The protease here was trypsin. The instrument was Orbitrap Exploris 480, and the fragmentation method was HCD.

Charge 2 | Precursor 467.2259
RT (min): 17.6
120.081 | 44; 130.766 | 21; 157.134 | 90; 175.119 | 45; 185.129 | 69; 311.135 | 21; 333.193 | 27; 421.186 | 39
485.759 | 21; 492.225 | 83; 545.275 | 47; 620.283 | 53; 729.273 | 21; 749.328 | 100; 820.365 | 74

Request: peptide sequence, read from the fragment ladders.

The precursor ion at m/z 467.2259 carries charge 2+, so its neutral mass is 932.437 Da.

y ladder, starting at 19.018 for water plus a proton, read from the C-terminus:
y1 175.119: +156.101 = R
y3 421.186: +246.067 = possibly D + M (order not shown)
y4 492.225: +71.039 = A
y5 620.283: +128.058 = Q
y6 749.328: +129.045 = E
y7 820.365: +71.037 = A
Going from the last y ion to the whole peptide (MH+): 113.08 = L/I

What the steps support is LAEQA[246.067]R; they leave the rest open. Mass does not tell L from I, so L stands for either.

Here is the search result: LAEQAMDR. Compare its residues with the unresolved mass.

246.067: MD, 246.067 by calculation
Calculated mass 932.439 Da; observed 932.437 Da.

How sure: 0.99
Fragment assignments:
- a2, 157.134
- y1, 175.119
- b2, 185.129
- y3, 421.186
- y4, 492.225
- y5, 620.283
- y6, 749.328
- y7, 820.365